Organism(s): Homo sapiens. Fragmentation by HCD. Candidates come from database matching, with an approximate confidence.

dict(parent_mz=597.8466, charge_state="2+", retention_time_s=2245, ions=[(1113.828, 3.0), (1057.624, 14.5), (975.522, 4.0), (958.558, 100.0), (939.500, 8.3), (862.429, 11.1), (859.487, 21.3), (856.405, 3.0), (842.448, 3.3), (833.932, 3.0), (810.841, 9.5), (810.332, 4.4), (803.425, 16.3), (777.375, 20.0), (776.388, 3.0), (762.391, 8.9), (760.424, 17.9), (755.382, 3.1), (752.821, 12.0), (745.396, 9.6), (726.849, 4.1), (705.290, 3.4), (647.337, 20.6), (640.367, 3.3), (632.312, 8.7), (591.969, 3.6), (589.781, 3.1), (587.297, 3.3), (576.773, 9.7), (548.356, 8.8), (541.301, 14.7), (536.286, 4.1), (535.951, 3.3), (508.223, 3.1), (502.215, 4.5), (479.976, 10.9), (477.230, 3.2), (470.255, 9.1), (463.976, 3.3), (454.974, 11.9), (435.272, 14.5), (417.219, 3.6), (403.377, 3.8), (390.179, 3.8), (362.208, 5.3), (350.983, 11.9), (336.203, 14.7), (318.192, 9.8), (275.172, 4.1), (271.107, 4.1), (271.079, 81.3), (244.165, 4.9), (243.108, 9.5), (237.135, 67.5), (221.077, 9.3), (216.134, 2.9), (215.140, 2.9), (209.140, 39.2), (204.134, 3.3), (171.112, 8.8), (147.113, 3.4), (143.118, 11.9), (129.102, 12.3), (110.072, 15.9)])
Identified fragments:
147.113 → y1 +K
204.134 → y2 +G
275.172 → y3 +A
362.208 → y4 +S
477.230 → y5 +D
647.337 → y7 +GL
760.424 → y8 +I
859.487 → y9 +V
958.558 → y10 +V
1057.624 → y11 +V
237.135 → b2 +HV
336.203 → b3 +V
435.272 → b4 +V
548.356 → b5 +I
129.102 → y1-18
318.192 → b3-18
209.140 → a2
143.118 → internal IG-28
171.112 → internal IG
110.072 → immonium H
Proposed peptide: HVVVIGLDSAGK
ID confidence: secure, 99%
Theoretical neutral mass: 1193.6768 Da; Bond coverage: 10 of 11; Protein's organism: Homo sapiens; Order not shown by the fragments: G6-L7
Likely also present: AGNFYVPAEPK, 2+, precursor 596.80. Ions: b3 243.108, y2 244.165, b4 390.179, y5 541.301, y6 640.367, y7 803.425